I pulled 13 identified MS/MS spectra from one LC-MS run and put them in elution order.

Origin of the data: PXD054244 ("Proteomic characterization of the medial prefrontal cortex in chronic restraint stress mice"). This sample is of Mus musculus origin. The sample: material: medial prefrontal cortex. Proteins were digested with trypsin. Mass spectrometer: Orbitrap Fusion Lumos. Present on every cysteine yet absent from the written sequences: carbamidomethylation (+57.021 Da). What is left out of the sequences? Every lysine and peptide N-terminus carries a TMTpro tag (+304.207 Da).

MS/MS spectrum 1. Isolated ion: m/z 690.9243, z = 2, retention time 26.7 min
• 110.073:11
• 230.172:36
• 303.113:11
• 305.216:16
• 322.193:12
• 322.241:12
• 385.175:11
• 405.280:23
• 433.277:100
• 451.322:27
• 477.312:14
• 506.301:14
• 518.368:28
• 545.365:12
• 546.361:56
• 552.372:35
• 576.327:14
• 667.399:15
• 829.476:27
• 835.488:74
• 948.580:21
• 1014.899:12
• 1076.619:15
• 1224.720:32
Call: QLPADTK
How sure: firm, 98%
Other possibilities: none
Modifications: only the fixed ones | Monoisotopic mass: 1379.8270 Da | Matched intensity: 69% | Backbone bonds with an ion: 5 of 6 | From protein: Glutamate receptor ionotropic, kainate 2 (Grik2, P39087) | Location: 203-209
Interpreted peaks: b1 at 433.277, y5 at 835.488, b2 at 546.361, y2 at 552.372, a2 at 518.368, y1 at 451.322, b5 at 829.476, a1 at 405.280, y6 at 948.580, intact tag at 305.216, y3 at 667.399, internal-PADT at 385.175

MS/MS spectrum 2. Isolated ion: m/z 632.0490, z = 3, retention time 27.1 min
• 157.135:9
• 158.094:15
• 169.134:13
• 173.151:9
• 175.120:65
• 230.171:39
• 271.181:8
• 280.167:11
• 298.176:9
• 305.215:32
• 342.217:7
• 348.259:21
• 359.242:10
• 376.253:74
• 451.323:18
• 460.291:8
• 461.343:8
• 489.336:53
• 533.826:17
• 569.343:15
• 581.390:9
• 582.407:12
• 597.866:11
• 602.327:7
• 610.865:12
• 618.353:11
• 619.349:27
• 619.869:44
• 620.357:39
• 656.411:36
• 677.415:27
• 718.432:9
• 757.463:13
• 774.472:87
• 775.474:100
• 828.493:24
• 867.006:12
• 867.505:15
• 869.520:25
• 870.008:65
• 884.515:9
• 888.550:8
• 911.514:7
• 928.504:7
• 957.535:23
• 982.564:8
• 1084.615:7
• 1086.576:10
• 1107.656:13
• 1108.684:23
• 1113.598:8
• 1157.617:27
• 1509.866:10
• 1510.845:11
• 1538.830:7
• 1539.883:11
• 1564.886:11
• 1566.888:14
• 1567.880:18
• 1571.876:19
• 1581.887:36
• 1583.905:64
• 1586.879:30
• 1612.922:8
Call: KAEEATPVTALR
How sure: firm, 99%
Other possibilities: none
Modifications: only the fixed ones | Monoisotopic mass: 1893.1181 Da | Matched intensity: 27% | Backbone bonds with an ion: 9 of 11
Interpreted peaks: y1 at 175.120, b6^2 at 619.869, y6 at 656.411, intact tag at 305.215, y11 at 1157.617, y8 at 828.493, y9 at 957.535, b4^2 at 533.826, b5^2 at 569.343, y1-NH3 at 158.094, y7 at 757.463, b6-H2O^2 at 610.865, internal-TPV-H2O at 280.167, y3 at 359.242, y10 at 1086.576, internal-TPV at 298.176, y2-NH3 at 271.181, y4 at 460.291, y3-NH3 at 342.217

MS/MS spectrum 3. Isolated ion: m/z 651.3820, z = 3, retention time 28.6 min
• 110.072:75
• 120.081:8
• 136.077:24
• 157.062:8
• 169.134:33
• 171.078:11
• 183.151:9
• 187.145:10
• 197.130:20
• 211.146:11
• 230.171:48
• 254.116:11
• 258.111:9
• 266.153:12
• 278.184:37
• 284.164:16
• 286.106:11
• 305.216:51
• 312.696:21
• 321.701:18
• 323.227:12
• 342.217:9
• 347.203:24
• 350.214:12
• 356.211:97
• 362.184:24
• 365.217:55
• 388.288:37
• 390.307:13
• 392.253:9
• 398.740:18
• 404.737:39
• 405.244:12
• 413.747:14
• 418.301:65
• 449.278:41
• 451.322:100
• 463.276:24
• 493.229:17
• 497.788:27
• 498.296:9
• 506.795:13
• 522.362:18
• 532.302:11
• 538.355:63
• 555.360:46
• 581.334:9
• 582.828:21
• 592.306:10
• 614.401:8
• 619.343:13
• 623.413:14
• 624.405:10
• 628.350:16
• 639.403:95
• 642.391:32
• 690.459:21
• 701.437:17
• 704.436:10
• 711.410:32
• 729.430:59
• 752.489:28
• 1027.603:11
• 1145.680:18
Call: LHSSPVSSTLTSK
How sure: firm, 99%
Other possibilities: none
Modifications: only the fixed ones | Monoisotopic mass: 1951.1235 Da | Matched intensity: 66% | Backbone bonds with an ion: 11 of 12 | From protein: Protein bassoon (Bsn, O88737) | Location: 1367-1379
Interpreted peaks: y1 at 451.322, b4-H2O^2 at 356.211, y3 at 639.403, Imm-H at 110.072, b1 at 418.301, y2 at 538.355, b4 at 729.430, b4^2 at 365.217, intact tag at 305.216, b2 at 555.360, b5-H2O^2 at 404.737, b2^2 at 278.184, internal-PV-CO at 169.134, b3 at 642.391, b4-H2O at 711.410, y4 at 752.489, b7-H2O^2 at 497.788, b6^2 at 463.276, b3-H2O^2 at 312.696, internal-PV at 197.130, b3^2 at 321.701, internal-SPV at 284.164, b5^2 at 413.747, a1 at 390.307, b7^2 at 506.795, internal-SPV-H2O at 266.153, y7 at 1027.603, a3 at 614.401

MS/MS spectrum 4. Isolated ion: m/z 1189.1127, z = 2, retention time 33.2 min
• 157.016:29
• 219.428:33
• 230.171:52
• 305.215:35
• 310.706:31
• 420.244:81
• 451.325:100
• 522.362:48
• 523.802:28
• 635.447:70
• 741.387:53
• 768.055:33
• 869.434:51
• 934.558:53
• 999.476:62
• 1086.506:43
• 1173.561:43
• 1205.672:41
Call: DSFSQESSPSSPSDLAK
How sure: firm, 99%
Other possibilities: none
Modifications: only the fixed ones | Monoisotopic mass: 2376.1942 Da | Matched intensity: 60% | Backbone bonds with an ion: 8 of 16 | From protein: Protein piccolo (Pclo, Q9QYX7) | Location: 1331-1347
Interpreted peaks: y1 at 451.325, b1 at 420.244, y3 at 635.447, b4 at 741.387, y6 at 934.558, b5 at 869.434, y2 at 522.362, y9 at 1205.672, intact tag at 305.215

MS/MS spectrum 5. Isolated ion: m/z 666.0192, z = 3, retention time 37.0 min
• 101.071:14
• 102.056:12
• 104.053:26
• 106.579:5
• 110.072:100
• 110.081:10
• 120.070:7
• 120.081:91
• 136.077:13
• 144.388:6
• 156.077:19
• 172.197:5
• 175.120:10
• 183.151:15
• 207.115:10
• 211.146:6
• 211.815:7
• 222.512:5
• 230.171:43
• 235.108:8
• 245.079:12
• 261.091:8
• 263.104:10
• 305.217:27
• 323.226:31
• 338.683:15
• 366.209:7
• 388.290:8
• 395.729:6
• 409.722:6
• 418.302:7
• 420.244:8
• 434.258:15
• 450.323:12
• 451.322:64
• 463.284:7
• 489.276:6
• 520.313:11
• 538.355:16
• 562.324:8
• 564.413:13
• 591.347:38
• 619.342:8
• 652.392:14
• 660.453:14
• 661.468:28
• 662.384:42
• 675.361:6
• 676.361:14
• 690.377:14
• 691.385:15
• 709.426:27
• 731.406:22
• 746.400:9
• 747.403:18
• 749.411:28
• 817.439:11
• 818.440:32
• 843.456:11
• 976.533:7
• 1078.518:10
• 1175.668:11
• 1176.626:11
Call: GTGAASFDEFGNSK
How sure: firm, 99%
Other possibilities: none
Modifications: only the fixed ones | Monoisotopic mass: 1995.0195 Da | Matched intensity: 36% | Backbone bonds with an ion: 9 of 13 | From protein: Transcription initiation factor IIB (Gtf2b, P62915) | Location: 87-100
Interpreted peaks: Imm-F at 120.081, y1 at 451.322, b5 at 662.384, b4 at 591.347, b6 at 749.411, y4 at 709.426, intact tag at 305.217, b6-H2O at 731.406, y2 at 538.355, y3 at 652.392, Imm-E at 102.056, b3 at 520.313, b2 at 463.284

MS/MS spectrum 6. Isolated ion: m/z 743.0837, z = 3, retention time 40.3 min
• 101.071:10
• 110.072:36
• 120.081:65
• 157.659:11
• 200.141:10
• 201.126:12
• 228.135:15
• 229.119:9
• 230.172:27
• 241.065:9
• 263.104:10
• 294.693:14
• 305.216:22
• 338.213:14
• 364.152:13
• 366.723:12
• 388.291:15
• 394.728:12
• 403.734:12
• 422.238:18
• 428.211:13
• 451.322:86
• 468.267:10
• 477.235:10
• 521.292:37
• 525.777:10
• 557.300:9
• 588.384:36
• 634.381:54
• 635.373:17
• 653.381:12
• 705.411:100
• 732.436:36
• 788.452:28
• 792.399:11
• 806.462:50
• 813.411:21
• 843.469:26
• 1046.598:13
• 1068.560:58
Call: SELATFDLSVQGSHK
How sure: firm, 99%
Other possibilities: none
Modifications: only the fixed ones | Monoisotopic mass: 2226.2141 Da | Matched intensity: 81% | Backbone bonds with an ion: 10 of 14 | From protein: Synergin gamma (Synrg, Q5SV85) | Location: 1049-1063
Interpreted peaks: b4 at 705.411, y1 at 451.322, Imm-F at 120.081, b7 at 1068.560, b3 at 634.381, b5 at 806.462, b2 at 521.292, y4 at 732.436, Imm-H at 110.072, y2 at 588.384, b5-H2O at 788.452, y5-NH3 at 843.469, intact tag at 305.216, y5-NH3^2 at 422.238, internal-VQ at 228.135, y3^2 at 338.213, y2^2 at 294.693, internal-TFD at 364.152, y7 at 1046.598, y4^2 at 366.723, internal-LS at 201.126, internal-FD at 263.104, Imm-Q at 101.071, internal-TFDL at 477.235, internal-VQ-CO at 200.141, internal-DL at 229.119

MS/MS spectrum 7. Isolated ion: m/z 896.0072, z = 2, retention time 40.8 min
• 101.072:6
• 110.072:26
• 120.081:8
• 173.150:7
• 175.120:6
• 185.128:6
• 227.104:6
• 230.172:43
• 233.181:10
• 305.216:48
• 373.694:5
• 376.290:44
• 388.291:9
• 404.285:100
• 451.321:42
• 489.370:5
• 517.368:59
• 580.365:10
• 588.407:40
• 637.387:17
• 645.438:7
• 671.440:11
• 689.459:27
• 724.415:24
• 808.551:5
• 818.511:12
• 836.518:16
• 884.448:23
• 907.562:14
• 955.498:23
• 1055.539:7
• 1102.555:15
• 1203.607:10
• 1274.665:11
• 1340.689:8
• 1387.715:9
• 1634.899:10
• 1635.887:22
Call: VIATFACSGEK
How sure: firm, 99%
Other possibilities: none
Modifications: only the fixed ones | Monoisotopic mass: 1789.9894 Da | Matched intensity: 76% | Backbone bonds with an ion: 10 of 10 | From protein: 4-trimethylaminobutyraldehyde dehydrogenase (Aldh9a1, Q9JLJ2) | Location: 39-49
Interpreted peaks: b1 at 404.285, b2 at 517.368, intact tag at 305.216, a1 at 376.290, y1 at 451.321, b3 at 588.407, b4 at 689.459, y4 at 724.415, y6 at 955.498, y5 at 884.448, y3 at 637.387, b5 at 836.518, y7 at 1102.555, b6 at 907.562, b5-H2O at 818.511, b4-H2O at 671.440, y2 at 580.365, y8 at 1203.607, y10 at 1387.715, b10 at 1340.689, Imm-F at 120.081, internal-IA at 185.128, a2 at 489.370

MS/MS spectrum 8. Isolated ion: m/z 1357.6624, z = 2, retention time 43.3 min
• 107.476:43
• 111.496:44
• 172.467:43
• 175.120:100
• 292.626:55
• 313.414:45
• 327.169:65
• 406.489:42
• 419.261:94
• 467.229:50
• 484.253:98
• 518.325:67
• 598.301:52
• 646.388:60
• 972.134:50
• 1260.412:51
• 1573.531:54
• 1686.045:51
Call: NVQLEDEGIYNCYITNPPDR
How sure: good, 90%
Other possibilities: none
Modifications: only the fixed ones | Monoisotopic mass: 2713.2978 Da | Matched intensity: 49% | Backbone bonds with an ion: 6 of 19 | From protein: Sodium channel regulatory subunit beta-2 (Scn2b, Q56A07) | Location: 116-135
Interpreted peaks: y1 at 175.120, y4 at 484.253, b1 at 419.261, b2 at 518.325, b3 at 646.388, y5 at 598.301, y4-NH3 at 467.229

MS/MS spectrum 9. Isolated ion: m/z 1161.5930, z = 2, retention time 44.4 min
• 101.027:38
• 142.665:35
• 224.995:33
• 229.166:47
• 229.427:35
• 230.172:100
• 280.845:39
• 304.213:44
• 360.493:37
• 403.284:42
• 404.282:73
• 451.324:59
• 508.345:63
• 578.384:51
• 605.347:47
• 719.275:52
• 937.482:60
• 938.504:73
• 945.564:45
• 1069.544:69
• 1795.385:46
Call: VSDFGQMASGMNVDAGK
How sure: good, 90%
Other possibilities: none
Modifications: only the fixed ones | Monoisotopic mass: 2321.1641 Da | Matched intensity: 31% | Backbone bonds with an ion: 5 of 16 | From protein: Microtubule-associated protein 2 (Map2, P20357) | Location: 1056-1072
Interpreted peaks: b6 at 938.504, b1 at 404.282, b7 at 1069.544, y2 at 508.345, y1 at 451.324

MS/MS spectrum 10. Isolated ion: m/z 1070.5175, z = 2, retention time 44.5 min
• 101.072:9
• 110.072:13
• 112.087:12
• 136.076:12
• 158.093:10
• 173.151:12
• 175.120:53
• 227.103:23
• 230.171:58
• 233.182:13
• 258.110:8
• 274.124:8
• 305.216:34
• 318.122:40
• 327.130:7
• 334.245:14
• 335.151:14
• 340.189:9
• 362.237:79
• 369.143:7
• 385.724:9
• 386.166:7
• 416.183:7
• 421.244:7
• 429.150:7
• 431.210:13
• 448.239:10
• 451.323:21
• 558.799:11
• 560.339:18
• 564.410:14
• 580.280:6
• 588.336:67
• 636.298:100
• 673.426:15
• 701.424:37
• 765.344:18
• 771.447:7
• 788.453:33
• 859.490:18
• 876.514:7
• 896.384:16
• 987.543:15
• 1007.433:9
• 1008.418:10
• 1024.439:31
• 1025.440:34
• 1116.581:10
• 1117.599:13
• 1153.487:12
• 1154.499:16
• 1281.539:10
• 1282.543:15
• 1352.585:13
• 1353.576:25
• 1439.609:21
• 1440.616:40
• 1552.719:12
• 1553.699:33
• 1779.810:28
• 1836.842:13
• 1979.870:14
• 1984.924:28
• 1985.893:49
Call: GPELSAQEQMEGMLCR
How sure: firm, 99%
Other possibilities: none
Modifications: only the fixed ones | Monoisotopic mass: 2139.0083 Da | Matched intensity: 64% | Backbone bonds with an ion: 13 of 15 | From protein: Spectrin beta chain (Sptbn2, Q68FG2) | Location: 2212-2227
Interpreted peaks: y5 at 636.298, b1 at 362.237, b3 at 588.336, y1 at 175.120, y2-NH3 at 318.122, b4 at 701.424, y8+i at 1025.440, intact tag at 305.216, b5 at 788.453, y8 at 1024.439, internal-PE at 227.103, y12 at 1439.609, b6 at 859.490, y6 at 765.344, a3 at 560.339, y9+i at 1154.499, y7 at 896.384, y10+i at 1282.543, a4 at 673.426, b7 at 987.543, y2 at 335.151, a1 at 334.245, y11 at 1352.585, y3-NH3 at 431.210, y9 at 1153.487, Imm-R-NH3 at 112.087, y13 at 1552.719, b8 at 1116.581, y3 at 448.239, y10 at 1281.539, y1-NH3 at 158.093, internal-PEL at 340.189, Imm-Q at 101.072, internal-QE at 258.110, internal-LC at 274.124, internal-SAQE at 416.183, internal-QEQ at 386.166

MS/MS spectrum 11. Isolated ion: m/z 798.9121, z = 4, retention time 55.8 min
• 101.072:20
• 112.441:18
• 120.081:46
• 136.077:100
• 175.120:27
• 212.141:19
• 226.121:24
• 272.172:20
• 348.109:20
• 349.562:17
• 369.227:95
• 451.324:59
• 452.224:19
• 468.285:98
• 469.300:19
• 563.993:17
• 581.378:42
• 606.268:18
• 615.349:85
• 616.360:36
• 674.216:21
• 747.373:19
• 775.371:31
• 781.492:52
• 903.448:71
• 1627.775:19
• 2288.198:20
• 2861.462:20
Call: YFCQLYTDPPQESYTTITVLVPPR
How sure: good, 90%
Other possibilities: none
Modifications: only the fixed ones | Monoisotopic mass: 3191.6174 Da | Matched intensity: 69% | Backbone bonds with an ion: 9 of 23 | From protein: Cell adhesion molecule 1 (Cadm1, Q8R5M8) | Location: 125-148
Interpreted peaks: Imm-Y at 136.077, b1 at 468.285, y3 at 369.227, b2 at 615.349, b4 at 903.448, y7 at 781.492, Imm-F at 120.081, y5 at 581.378, b3 at 775.371, y1 at 175.120, internal-PQ at 226.121, y2 at 272.172, Imm-Q at 101.072, a3 at 747.373

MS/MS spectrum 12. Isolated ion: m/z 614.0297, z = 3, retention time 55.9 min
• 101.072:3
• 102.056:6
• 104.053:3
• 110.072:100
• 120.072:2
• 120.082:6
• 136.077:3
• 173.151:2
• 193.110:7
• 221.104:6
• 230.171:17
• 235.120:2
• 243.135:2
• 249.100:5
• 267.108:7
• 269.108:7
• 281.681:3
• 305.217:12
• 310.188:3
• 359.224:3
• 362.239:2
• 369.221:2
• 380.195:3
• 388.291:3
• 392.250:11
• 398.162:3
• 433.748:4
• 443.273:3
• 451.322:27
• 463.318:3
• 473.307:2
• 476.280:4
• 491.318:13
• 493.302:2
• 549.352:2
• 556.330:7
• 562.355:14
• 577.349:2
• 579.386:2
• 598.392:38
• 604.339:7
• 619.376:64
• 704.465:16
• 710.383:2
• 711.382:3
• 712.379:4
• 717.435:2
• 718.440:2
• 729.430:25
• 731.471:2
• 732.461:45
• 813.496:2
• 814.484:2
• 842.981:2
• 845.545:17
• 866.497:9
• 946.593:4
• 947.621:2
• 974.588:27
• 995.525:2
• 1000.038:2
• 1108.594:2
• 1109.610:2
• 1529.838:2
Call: SVAGILEHMFK
How sure: firm, 99%
Other possibilities: none
Modifications: only the fixed ones | Monoisotopic mass: 1839.0574 Da | Matched intensity: 79% | Backbone bonds with an ion: 10 of 10 | From protein: NAD(+) hydrolase SARM1 (Sarm1, Q6PDS3) | Location: 183-193
Interpreted peaks: Imm-H at 110.072, b4 at 619.376, b5 at 732.461, y2 at 598.392, y1 at 451.322, b7 at 974.588, y3 at 729.430, b6 at 845.545, a5 at 704.465, b3 at 562.355, b2 at 491.318, intact tag at 305.217, b1 at 392.250, y4 at 866.497, b8^2 at 556.330, internal-HM at 269.108, Imm-E at 102.056, Imm-F at 120.082, a7 at 946.593, y4^2 at 433.748, a2 at 463.318, internal-LEH at 380.195, Imm-M at 104.053, y5 at 995.525, b2-H2O at 473.307, internal-LE at 243.135

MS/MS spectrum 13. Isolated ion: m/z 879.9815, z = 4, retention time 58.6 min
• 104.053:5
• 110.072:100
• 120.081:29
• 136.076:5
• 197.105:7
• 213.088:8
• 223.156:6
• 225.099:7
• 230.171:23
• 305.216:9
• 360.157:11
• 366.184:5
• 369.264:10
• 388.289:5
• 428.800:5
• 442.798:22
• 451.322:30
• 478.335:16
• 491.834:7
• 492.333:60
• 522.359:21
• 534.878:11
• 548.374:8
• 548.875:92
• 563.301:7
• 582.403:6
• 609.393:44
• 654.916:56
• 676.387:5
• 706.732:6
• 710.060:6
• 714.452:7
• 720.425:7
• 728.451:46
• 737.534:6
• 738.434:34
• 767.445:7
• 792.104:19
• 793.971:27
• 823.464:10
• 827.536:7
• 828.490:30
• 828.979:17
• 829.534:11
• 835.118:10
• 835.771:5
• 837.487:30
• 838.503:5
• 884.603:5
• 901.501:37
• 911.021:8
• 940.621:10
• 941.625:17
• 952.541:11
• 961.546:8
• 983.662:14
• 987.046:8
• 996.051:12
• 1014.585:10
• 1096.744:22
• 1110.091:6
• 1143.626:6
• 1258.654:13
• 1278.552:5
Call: KFVIPDFMSFTSHIDELYESAK
How sure: firm, 99%
Other possibilities: none
Modifications: only the fixed ones | Monoisotopic mass: 3515.8832 Da | Matched intensity: 77% | Backbone bonds with an ion: 18 of 21 | From protein: Glutaminase kidney isoform, mitochondrial (Gls, D3Z7P3) | Location: 223-244
Interpreted peaks: Imm-H at 110.072, b4^2 at 548.875, b3^2 at 492.333, b6^2 at 654.916, b7^2 at 728.451, y3 at 609.393, y5 at 901.501, y4 at 738.434, y1 at 451.322, b9^2 at 837.487, Imm-F at 120.081, b8^2 at 793.971, b2^2 at 442.798, b4 at 1096.744, y2 at 522.359, b15^3 at 792.104, b9-NH3^2 at 828.979, b3 at 983.662, y8 at 1258.654, b12-H2O^2 at 996.051, b11-H2O^2 at 952.541, internal-PDF at 360.157, y6 at 1014.585, b16^3 at 835.118, b1^2 at 369.264, intact tag at 305.216, internal-PD at 213.088, b11^2 at 961.546, b10^2 at 911.021, y4-H2O at 720.425, internal-SH at 225.099, internal-SH-CO at 197.105, y7 at 1143.626, Imm-M at 104.053, Imm-Y at 136.076